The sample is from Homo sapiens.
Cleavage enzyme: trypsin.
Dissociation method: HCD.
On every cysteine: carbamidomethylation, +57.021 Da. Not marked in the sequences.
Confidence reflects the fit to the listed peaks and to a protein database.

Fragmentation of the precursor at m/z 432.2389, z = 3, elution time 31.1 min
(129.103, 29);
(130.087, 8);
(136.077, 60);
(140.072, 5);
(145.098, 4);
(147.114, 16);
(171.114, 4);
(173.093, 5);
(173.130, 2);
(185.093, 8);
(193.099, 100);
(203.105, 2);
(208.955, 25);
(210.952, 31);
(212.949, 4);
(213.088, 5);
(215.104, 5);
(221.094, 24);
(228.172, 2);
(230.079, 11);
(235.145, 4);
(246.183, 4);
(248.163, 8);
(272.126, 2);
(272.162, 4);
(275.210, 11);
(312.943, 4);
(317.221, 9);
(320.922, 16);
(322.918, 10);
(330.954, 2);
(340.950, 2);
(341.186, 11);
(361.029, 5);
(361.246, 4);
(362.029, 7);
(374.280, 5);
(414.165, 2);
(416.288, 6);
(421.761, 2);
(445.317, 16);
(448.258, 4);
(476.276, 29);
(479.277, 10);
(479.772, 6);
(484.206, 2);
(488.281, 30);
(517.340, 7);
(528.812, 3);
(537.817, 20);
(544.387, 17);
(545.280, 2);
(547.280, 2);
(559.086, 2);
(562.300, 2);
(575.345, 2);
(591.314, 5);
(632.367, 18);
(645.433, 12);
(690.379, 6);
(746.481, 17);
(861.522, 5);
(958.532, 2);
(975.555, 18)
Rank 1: GYVNN(deam)TTVAVKK, probability 80%; else GYVN(deam)NTTVAVKK, probability 15%
Organism: Homo sapiens
Observed mass: 1293.695 Da
Fragment matches for the first candidate: 129.103 [y1-H2O], 130.087 [y1-NH3], 136.077 [imm(Y)], 147.114 [y1], 171.114 [internal-VA], 185.093 [internal-TT-H2O], 193.099 [a2], 203.105 [internal-TT], 221.094 [b2], 228.172 [internal-VK], 230.079 [internal-NN(deam)], 272.162 [internal-TVA], 275.210 [y2], 374.280 [y3], 445.317 [y4], 479.277 [y9-H2O++], 479.772 [y9-NH3++], 488.281 [y9++], 528.812 [y10-H2O++], 537.817 [y10++], 544.387 [y5], 645.433 [y6], 746.481 [y7], 958.532 [y9-NH3], 975.555 [y9]